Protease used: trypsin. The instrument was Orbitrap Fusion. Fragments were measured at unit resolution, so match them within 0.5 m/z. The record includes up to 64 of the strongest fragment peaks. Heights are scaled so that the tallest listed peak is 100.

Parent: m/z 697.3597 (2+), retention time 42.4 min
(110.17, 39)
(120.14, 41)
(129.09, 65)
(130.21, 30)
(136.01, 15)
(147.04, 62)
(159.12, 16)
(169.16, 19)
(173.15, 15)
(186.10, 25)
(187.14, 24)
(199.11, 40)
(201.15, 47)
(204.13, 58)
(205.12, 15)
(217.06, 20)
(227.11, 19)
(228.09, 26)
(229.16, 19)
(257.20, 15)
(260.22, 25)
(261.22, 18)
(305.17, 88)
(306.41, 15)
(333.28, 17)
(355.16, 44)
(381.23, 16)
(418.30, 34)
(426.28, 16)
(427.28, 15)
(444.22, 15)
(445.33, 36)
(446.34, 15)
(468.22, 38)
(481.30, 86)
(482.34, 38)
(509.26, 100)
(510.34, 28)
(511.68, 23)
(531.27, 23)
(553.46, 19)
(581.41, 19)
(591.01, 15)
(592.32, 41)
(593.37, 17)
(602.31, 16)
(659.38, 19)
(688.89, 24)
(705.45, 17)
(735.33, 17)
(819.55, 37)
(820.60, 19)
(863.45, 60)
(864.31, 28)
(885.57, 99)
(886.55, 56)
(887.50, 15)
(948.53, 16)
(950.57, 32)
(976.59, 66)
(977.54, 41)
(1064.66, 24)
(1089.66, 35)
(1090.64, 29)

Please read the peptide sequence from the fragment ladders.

For precursor m/z 697.3597 and charge 2+: neutral mass 1392.705 Da.

The y series goes from the C-terminus, and its starting value is water plus a proton (19.018):
y1 147.04: +128.02 = K/Q
y2 260.22: +113.18 = L/I
y4 445.33: +185.11 = a gap (could be A + N, or G + K/Q, in either order)
y5 592.32: +146.99 = F
y6 705.45: +113.13 = L/I
y7 819.55: +114.10 = N
y8 950.57: +131.02 = M
y9 1064.66: +114.09 = N
Last y -> MH+ (whole peptide): 329.05 = an unresolved gap

b ladder (N-terminus first), start = proton (1.007):
b2 217.06: +216.05 = a gap (could be D + T, or E + S, in either order)
b4 444.22: +227.16 = a gap (could be A + R, or K/Q + V, or L/I + N, in either order)

The complement of y 1064.66 lies 113.00 from b 217.06: L/I

The steps fix <gap 216.05>LNMNLF<gap 185.11>L(K/Q), where a mass stands for residues that they leave open. Leu and Ile weigh the same, so both are written L.

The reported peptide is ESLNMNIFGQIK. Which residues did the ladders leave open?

- ES: calculated 216.075, observed 216.05
- GQ: calculated 185.080, observed 185.11
The peptide's calculated mass is 1392.707 Da.

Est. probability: 0.99
Peak labels:
120.14: imm(F)
129.09: y1-H2O
147.04: y1
199.11: b2-H2O
217.06: b2
260.22: y2
426.28: b4-H2O
444.22: b4
445.33: y4
446.34: y4 iso1
592.32: y5
593.37: y5 iso1
705.45: y6
819.55: y7
820.60: y7 iso1
950.57: y8
1064.66: y9